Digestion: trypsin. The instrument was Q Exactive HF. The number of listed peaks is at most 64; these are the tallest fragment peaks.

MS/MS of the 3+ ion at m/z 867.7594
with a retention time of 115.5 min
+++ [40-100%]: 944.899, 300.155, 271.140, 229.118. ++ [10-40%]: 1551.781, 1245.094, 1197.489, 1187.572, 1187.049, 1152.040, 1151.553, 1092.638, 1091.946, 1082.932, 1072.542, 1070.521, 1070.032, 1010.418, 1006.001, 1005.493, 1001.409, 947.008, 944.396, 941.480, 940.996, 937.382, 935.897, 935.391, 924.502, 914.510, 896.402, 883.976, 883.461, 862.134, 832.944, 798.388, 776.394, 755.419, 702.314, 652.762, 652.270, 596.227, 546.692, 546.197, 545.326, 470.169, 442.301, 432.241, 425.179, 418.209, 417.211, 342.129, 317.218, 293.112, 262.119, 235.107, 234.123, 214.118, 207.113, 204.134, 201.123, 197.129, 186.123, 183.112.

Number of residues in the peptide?
A total of 22 residues.

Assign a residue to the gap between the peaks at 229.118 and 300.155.
The two peaks differ by 71.037; this matches alanine (A), residue mass 71.037.

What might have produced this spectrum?
IDAYEEDTIEQELQHEIIDIGK (0.99)

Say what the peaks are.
{"229.118": "b2", "300.155": "b3", "204.134": "y2", "1006.001": "y17(2+) 13C", "317.218": "y3", "432.241": "y4", "201.123": "a2", "186.123": "y2-H2O", "940.996": "y16(2+)", "1070.032": "y18(2+)", "1005.493": "y17(2+)", "924.502": "y8", "1551.781": "y13", "545.326": "y5", "1151.553": "y19(2+)", "832.944": "y14(2+)", "776.394": "y13(2+)", "937.382": "b8", "883.461": "y15(2+)"}

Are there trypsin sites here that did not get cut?
None were missed.

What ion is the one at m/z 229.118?
You are looking at b2 at m/z 229.118, which corresponds to the first 2 residues (ID), charge 1+.

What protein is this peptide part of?
Teichoic acid biosynthesis protein F (BATR1942_15750, A0ABN3ZDI9), residues 2 to 23.